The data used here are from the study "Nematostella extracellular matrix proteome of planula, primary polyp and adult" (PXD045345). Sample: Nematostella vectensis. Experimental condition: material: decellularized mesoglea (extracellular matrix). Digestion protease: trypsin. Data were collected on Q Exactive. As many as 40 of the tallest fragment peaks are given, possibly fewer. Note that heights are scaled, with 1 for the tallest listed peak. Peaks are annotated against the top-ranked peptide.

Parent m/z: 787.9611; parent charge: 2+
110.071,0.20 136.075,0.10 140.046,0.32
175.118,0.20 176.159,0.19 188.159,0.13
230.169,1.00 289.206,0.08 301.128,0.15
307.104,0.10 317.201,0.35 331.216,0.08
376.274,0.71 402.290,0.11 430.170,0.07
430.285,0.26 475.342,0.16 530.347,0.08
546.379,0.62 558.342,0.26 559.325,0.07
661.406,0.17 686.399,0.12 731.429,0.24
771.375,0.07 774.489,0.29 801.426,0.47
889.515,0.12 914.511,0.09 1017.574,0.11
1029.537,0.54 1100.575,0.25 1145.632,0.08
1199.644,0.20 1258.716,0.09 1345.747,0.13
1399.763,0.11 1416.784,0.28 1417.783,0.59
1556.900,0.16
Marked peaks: 230.17 is whole tag, 289.21 is a1, 317.20 is b1, 376.27 is y1, 402.29 is a2, 430.29 is b2, 475.34 is y2, 530.35 is a3, 546.38 is y3, 558.34 is b3, 661.41 is y4, 686.40 is b4, 774.49 is y5, 801.43 is b5, 889.52 is y6, 914.51 is b6, 1017.57 is y7, 1029.54 is b7, 1100.58 is b8, 1145.63 is y8, 1199.64 is b9, 1258.72 is y9
Top candidate: (+229.16)-SLQQDLDAVK(+229.16)
Estimated probability: 99%
Modified residues: a TMT 6/10/11-plex tag on the N-terminus and a TMT 6/10/11-plex tag on K10
Elemental formula: C63[13C]8H121N15[15N]2O22
Share of listed intensity explained: 66%
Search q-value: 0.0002
Source protein: C2 domain-containing protein (NEMVEDRAFT_v1g242832, A7S4P7)
Location: 590-599
Residues whose order the peaks leave open: none